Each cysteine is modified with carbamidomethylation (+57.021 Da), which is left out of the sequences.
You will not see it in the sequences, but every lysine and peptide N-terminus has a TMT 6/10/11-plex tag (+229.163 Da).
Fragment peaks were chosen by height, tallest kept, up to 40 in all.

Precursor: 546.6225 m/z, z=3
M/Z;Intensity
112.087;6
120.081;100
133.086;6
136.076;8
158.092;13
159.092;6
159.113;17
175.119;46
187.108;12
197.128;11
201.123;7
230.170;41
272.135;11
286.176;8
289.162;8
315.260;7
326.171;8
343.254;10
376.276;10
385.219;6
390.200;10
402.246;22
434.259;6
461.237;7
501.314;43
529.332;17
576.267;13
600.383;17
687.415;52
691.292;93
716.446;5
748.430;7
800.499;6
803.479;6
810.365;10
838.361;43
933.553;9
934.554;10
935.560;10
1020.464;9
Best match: CADDFLSVVLNR (99%)
Monoisotopic mass: 1636.8446 Da
Precursor error: +0.7 ppm
Cleavages seen: 11 of 11
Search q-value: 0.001
Protein match: Albumin (ALB, A0A8C0P0P8)
Residues: 515-526
Protein's organism: Canis lupus
Specificity: one end was not made by the enzyme
Stretches of unproven order: none
Assignments: 120.081 imm(F), 691.292 b4, 687.415 y6, 175.119 y1, 501.314 y4, 838.361 b5, 230.170 whole tag, 402.246 y3, 159.113 internal SV-CO, 600.383 y5, 576.267 b3, 158.092 y1-NH3, 187.108 internal SV, 272.135 y2-NH3, 390.200 b1, 810.365 a5, 1020.464 b7-H2O, 289.162 y2, 286.176 internal SVV, 201.123 internal LS, 461.237 b2, 800.499 y7, 112.087 imm(R-NH3), 385.219 y3-NH3

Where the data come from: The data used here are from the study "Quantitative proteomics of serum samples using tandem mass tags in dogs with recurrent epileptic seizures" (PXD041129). The sample under study is from Canis lupus. Conditions of this sample: material: serum. The proteins underwent trypsin digestion. Run on Q Exactive.